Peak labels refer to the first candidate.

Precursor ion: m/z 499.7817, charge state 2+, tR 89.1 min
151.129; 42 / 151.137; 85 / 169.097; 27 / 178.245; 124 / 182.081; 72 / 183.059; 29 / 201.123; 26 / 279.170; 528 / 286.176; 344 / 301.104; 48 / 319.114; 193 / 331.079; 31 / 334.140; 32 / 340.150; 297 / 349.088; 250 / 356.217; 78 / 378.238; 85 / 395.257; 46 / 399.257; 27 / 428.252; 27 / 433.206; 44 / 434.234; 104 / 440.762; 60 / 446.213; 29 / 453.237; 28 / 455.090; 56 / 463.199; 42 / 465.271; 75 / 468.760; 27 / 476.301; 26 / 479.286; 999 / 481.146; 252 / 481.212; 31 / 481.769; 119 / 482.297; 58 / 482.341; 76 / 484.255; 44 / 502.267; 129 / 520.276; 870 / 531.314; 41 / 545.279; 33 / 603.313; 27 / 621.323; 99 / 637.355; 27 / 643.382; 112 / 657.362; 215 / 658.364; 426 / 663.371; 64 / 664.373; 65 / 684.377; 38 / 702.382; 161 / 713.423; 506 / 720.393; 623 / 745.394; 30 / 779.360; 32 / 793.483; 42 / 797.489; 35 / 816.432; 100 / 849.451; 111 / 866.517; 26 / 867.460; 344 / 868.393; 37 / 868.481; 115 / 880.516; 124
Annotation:
- 201.12: TV internal
- 279.17: y2
- 378.24: y3
- 479.29: y4
- 502.27: b5-H2O
- 520.28: b5
- 603.31: b6-H2O
- 621.32: b6
- 637.36: y6
- 702.38: b7-H2O
- 720.39: b7
- 849.45: b8-H2O
- 867.46: b8
Candidate: FTLGTTVFL [99%]
Mods: none
Chemical formula: C49H75N9O13
Error: +0.4 ppm
Share of listed intensity explained: 45%
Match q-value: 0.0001
Protein: NADH dehydrogenase [ubiquinone] 1 subunit C1, mitochondrial (NDUFC1, O43677)
Order not fixed by the main ion series: F1-L3, G4-T5

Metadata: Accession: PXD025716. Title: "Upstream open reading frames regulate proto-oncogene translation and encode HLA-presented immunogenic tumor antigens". The sample was taken from Homo sapiens. No digest: the peptides were measured without adding a protease. Peptides were fragmented with CID.